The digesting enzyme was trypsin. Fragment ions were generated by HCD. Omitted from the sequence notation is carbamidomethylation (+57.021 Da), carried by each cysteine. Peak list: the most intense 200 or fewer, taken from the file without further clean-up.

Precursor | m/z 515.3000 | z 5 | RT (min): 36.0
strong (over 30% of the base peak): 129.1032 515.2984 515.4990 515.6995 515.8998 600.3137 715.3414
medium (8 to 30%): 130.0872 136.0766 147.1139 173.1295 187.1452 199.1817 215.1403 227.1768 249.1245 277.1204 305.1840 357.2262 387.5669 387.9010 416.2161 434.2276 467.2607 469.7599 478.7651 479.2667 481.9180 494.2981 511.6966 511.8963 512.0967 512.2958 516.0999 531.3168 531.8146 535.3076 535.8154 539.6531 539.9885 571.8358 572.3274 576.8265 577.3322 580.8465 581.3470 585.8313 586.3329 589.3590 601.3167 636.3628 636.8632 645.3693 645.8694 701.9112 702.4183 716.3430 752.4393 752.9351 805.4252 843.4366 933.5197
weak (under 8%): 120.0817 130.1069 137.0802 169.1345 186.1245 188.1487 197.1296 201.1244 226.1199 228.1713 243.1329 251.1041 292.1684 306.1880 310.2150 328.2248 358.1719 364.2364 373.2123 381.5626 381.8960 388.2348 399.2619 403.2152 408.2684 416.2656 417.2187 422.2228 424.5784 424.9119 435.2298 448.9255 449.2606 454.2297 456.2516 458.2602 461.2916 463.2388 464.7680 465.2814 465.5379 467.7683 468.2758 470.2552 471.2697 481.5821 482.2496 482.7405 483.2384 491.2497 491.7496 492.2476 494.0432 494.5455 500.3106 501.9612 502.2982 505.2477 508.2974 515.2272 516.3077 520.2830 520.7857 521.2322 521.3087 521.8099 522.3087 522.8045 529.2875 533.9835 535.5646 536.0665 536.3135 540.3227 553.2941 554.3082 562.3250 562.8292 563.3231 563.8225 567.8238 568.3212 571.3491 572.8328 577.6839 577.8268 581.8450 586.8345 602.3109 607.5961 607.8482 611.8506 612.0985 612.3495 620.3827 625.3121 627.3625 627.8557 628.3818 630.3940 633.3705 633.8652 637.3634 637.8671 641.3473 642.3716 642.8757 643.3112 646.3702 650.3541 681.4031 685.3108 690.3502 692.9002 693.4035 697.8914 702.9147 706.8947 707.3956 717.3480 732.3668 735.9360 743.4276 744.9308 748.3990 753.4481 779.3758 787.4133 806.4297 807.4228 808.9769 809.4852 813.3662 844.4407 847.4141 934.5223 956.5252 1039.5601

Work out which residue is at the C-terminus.
K, that is, lysine.

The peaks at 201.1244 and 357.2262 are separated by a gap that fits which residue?
Gap 156.1018: arginine (R), residue mass 156.1011.

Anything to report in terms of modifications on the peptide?
No modifications to list.

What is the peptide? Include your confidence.
SIRNEDKILTIEVKKGWKEGTK
Conf.: high, 99%
Alternatives: none in contention

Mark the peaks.
y(1)-H2O = 129.10; y(1)-NH3 = 130.09; y(1)-H2O M+1 = 130.11; y(1) = 147.11; a(2) = 173.13; internal KG = 186.12; internal LT-CO = 187.15; internal LT-CO M+1 = 188.15; internal LT-H2O = 197.13; internal IL-CO = 199.18; b(2) = 201.12; internal LT = 215.14; internal IL = 227.18; internal VK = 228.17; y(3) = 305.18; y(3) M+1 = 306.19; internal ILT-H2O = 310.22; internal ILT = 328.22; b(3) = 357.23; b(6)++ = 358.17; y(10)+++ = 387.57; y(10)+++ M+1 = 387.90; y(10)+++ M+2 = 388.23; y(7)++ = 403.22; y(4)-H2O = 416.22; y(4)-H2O M+1 = 417.22; b(7)++ = 422.22; y(4) = 434.23; y(4) M+1 = 435.23; y(8)-H2O++ = 458.26; y(8)++ = 467.26; y(12)+++ = 468.28; b(8)-H2O++ = 469.76; b(8)-NH3++ = 470.26; b(4) = 471.27; b(8)++ = 478.77; b(8)++ M+1 = 479.27; y(13)+++ = 501.96; y(13)+++ M+1 = 502.30; parent-H2O^5 = 511.70; parent-NH3^5 = 511.90; parent-NH3^5 M+1 = 512.10; parent-NH3^5 M+2 = 512.30; internal RNED = 515.23; parent^5 = 515.30; parent^5 M+1 = 515.50; parent^5 M+2 = 515.70; parent^5 M+3 = 515.90; y(9)++ = 531.32; y(9)++ M+1 = 531.81; b(9)++ = 535.31; y(14)+++ = 539.65; y(14)+++ M+1 = 539.99; y(14)+++ M+2 = 540.32; y(5) = 562.33; y(10)-H2O++ = 571.84; y(10)-NH3++ = 572.33; y(10)-NH3++ M+1 = 572.83; b(10)-H2O++ = 576.83; b(10)-H2O++ M+1 = 577.33; y(10)++ = 580.85; y(10)++ M+1 = 581.35; y(10)++ M+2 = 581.85; b(10)++ = 585.83; b(10)++ M+1 = 586.33; b(10)++ M+2 = 586.83; b(5) = 600.31; b(5) M+1 = 601.32; b(11)-H2O++ = 633.37; y(11)-H2O++ = 636.36; y(11)-H2O++ M+1 = 636.86; y(11)-H2O++ M+2 = 637.36; y(11)-H2O++ M+3 = 637.87; b(11)++ = 642.37; b(11)++ M+1 = 642.88; y(11)++ = 645.37; y(11)++ M+1 = 645.87; y(11)++ M+2 = 646.37; y(12)-H2O++ = 692.90; y(12)-H2O++ M+1 = 693.40; b(12)-H2O++ = 697.89; y(12)++ = 701.91; y(12)++ M+1 = 702.42; y(12)++ M+2 = 702.91; b(12)++ = 706.89; b(12)++ M+1 = 707.40; b(6) = 715.34; b(6) M+1 = 716.34; b(6) M+2 = 717.35; y(13)-H2O++ = 743.43; y(6) = 748.40; y(13)++ = 752.44; y(13)++ M+1 = 752.94; y(7)-H2O = 787.41; y(7) = 805.43; y(7) M+1 = 806.43; y(14)++ = 808.98; y(14)++ M+1 = 809.49; b(7) = 843.44; b(7) M+1 = 844.44; y(8) = 933.52; y(8) M+1 = 934.52; b(8) = 956.53

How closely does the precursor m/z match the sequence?
Against the calculated m/z of 515.2950, the error is +9.8 ppm.

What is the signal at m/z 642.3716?
The ion observed at m/z 642.3716 is b(11)++. It represents the first 11 residues (SIRNEDKILTI), charge 2+.

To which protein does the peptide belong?
DnaJ homolog subfamily B member 1 (DNAJB1, P25685), residues 196 to 217.

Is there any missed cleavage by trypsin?
Number missed: 5, directly after R3, K7, K14, K15 and K18.